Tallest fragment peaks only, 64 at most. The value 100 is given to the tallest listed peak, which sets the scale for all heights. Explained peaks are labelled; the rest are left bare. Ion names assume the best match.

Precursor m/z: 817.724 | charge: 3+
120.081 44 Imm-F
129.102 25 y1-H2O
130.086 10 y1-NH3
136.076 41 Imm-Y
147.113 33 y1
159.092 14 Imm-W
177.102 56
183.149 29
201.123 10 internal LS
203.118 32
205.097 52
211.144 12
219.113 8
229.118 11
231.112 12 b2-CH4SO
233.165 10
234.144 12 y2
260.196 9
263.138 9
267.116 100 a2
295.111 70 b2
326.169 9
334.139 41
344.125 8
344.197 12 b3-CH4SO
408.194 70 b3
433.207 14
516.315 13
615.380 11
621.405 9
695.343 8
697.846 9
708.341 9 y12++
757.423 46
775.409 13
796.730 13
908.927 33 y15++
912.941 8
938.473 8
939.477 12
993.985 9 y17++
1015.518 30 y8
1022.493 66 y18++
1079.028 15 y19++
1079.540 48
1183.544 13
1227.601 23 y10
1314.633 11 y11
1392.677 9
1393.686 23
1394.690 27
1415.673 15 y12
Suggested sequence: M[+15.9949]FIGGLSWQTSPDSLRDYFSK
Reliability: 99%
Modified residues: oxidation on M1 | Chemical formula: C111H163N27O34S | Calculated mass: 2450.1576 Da | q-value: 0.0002 | Observed mass: 2450.150 Da

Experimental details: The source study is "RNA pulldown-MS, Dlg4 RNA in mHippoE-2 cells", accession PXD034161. Species sampled: Mus musculus. The sample was digested using trypsin. MS instrument: Q Exactive HF.